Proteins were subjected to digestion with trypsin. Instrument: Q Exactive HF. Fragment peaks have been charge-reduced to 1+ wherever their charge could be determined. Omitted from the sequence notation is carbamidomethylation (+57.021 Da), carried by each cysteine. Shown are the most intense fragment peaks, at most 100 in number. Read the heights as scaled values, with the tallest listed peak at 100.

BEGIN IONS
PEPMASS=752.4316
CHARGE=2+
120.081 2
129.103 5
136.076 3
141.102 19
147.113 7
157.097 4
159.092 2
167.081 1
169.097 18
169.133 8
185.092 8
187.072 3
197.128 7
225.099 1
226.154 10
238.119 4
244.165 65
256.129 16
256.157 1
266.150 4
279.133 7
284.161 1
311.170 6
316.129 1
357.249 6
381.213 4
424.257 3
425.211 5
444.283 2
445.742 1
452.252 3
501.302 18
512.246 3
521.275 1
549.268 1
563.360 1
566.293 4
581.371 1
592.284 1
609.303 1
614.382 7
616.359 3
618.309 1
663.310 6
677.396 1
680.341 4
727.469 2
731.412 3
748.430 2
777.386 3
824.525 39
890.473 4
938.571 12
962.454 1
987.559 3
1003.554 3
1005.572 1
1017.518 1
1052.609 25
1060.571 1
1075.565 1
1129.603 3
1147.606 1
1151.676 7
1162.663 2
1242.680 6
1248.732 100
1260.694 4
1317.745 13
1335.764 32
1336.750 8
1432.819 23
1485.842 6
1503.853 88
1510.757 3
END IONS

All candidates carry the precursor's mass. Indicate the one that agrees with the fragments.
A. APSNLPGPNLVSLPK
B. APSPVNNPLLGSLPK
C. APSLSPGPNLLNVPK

Answer: B
Counting the matched b and y ions gives 12 for A, 25 for B and 8 for C.

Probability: 0.99
Labelled peaks: 129.103 y1-H2O, 141.102 a2, 147.113 y1, 157.097 internal PS-CO, 167.081 internal PS-H2O, 169.097 b2, 169.133 internal PV-CO, 185.092 internal PS, 197.128 internal PV, 226.154 y2-H2O, 238.119 b3-H2O, 244.165 y2, 256.129 b3, 266.150 internal SPV-H2O, 284.161 internal SPV, 311.170 internal PVN, 357.249 y3, 381.213 internal PSPV, 424.257 a5, 425.211 internal PVNN, 444.283 y4, 452.252 b5, 501.302 y5, 549.268 b6-NH3, 566.293 b6, 609.303 internal PSPVNN, 614.382 y6, 616.359 y12-NH3^2, 663.310 b7-NH3, 680.341 b7, 727.469 y7, 777.386 b8, 824.525 y8, 890.473 b9, 938.571 y9, 1003.554 b10, 1052.609 y10, 1060.571 b11, 1129.603 b12-H2O, 1147.606 b12, 1151.676 y11, 1242.680 b13-H2O, 1248.732 y12, 1260.694 b13, 1317.745 y13-H2O, 1335.764 y13, 1432.819 y14, 1503.853 parent